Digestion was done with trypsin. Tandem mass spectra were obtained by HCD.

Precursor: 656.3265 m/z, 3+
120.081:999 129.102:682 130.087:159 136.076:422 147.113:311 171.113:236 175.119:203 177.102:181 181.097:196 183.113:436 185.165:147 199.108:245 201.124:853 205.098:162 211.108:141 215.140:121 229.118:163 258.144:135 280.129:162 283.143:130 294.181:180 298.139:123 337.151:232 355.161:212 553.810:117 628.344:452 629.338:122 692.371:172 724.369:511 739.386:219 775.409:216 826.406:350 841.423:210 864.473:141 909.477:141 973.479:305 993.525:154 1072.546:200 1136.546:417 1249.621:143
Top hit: EVSGFPTIYFSPM[+15.9949]YGKK
Estimated confidence: secure
Other possibilities: none in contention
Elemental formula: C93H135N19O26S
Calculated monoisotopic mass: 1965.9546 Da
Precursor mass error: +1.5 ppm
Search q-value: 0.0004
Cleavage: one end was not made by the enzyme
Ion assignments: 147.11 [y1]; 739.39 [y6]; 826.41 [y7]; 973.48 [y8]; 1136.55 [y9]; 1249.62 [y10]; 724.37 [y12^2]; 229.12 [b2]; 129.10 [y1-18]; 130.09 [y1-17]; 909.48 [y8-64]; 1072.55 [y9-64]; 692.37 [y12-64^2]; 211.11 [b2-18]; 298.14 [b3-18]; 355.16 [b4-18]; 201.12 [a2]; 171.11 [internal PT-28]; 177.10 [internal GF-28]; 181.10 [internal PT-18]; 199.11 [internal PT]; 205.10 [internal GF]; 215.14 [internal TI]; 120.08 [immonium F]; 136.08 [immonium Y]